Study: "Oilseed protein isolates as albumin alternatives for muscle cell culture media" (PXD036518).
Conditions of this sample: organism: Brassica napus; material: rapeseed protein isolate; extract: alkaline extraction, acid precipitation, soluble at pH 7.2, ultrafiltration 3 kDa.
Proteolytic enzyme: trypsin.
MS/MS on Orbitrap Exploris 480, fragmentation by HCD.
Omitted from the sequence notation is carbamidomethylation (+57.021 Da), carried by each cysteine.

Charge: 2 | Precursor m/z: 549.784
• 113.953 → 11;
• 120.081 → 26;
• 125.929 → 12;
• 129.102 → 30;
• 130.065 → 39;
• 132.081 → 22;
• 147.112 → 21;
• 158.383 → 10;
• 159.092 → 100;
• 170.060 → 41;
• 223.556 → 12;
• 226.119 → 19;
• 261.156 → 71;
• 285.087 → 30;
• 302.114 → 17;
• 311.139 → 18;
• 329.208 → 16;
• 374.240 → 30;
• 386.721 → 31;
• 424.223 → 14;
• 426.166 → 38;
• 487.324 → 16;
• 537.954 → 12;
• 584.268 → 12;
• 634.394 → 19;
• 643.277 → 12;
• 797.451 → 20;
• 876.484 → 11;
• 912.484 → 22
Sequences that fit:
- WDYFLINK 0.99
Mods: none
Share of listed intensity explained: 60%
Backbone bonds with an ion: 7 of 7
Precursor neutral mass: 1097.553 Da
Ions assigned:
y1+	147.112
y2+	261.156
y3+	374.240
y4+	487.324
y5+	634.394
y6+	797.451
y7+	912.484
b2+	302.114
y1-H2O+	129.102
int(YF)	311.139
int(YFL)	424.223
int(DYF)	426.166
imm(F)	120.081
imm(W)	159.092